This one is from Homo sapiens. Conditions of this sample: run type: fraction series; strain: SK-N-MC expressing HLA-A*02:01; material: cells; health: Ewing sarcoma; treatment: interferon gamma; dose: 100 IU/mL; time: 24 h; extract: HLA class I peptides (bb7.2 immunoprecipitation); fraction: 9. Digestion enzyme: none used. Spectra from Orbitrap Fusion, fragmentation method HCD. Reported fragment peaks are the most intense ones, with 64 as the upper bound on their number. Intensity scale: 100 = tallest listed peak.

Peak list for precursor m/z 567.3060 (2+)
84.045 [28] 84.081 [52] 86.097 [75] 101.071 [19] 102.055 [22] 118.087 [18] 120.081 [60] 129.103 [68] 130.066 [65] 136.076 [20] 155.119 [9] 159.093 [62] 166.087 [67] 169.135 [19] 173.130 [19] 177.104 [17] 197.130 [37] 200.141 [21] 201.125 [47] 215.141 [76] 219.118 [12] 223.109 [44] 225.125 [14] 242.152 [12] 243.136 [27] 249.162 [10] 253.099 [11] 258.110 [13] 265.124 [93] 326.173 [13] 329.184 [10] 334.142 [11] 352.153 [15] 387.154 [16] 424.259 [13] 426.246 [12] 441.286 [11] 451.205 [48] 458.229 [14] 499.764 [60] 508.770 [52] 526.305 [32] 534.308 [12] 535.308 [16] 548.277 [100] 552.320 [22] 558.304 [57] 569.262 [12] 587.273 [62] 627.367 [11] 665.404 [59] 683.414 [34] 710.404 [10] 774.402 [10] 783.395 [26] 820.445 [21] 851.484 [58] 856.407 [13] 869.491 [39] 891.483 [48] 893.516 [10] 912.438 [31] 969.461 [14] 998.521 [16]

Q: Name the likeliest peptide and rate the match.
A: ELAKQLWM[Oxidation]V [confident, 99%]

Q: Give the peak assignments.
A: y2 = 265.124; a2 = 215.141; imm. L/I = 86.097; imm. W = 159.093; b8-H2O 2+ = 499.764; b6-H2O = 665.404; b7-H2O = 851.484; precursor-H2O 2+ = 558.304; imm. K-NH3 = 84.081; b8 2+ = 508.770; y3 = 451.205; y7 = 891.483; b7 = 869.491; b6 = 683.414; imm. E-H2O = 84.045; b2 = 243.136; b5-H2O = 552.320; a1 = 102.055; y6 = 820.445; AK internal = 200.141; imm. Q = 101.071; y1 = 118.087; precursor-CH4SO 2+ = 535.308; b8-H2O = 998.521; b2-H2O = 225.125; b4-H2O = 424.259; QL internal = 242.152; b7-H2O 2+ = 426.246; LAKQ internal = 441.286
Apparently also in the isolation window: SLQEEPVEGF, 2+, precursor 567.77. Ions: y1 = 166.087; b2 = 201.125; y2 = 223.109; b3 = 329.184; y3 = 352.153; b4 = 458.229; y5 = 548.277; b5 = 587.273; b7 = 783.395; b8 = 912.438; b9 = 969.461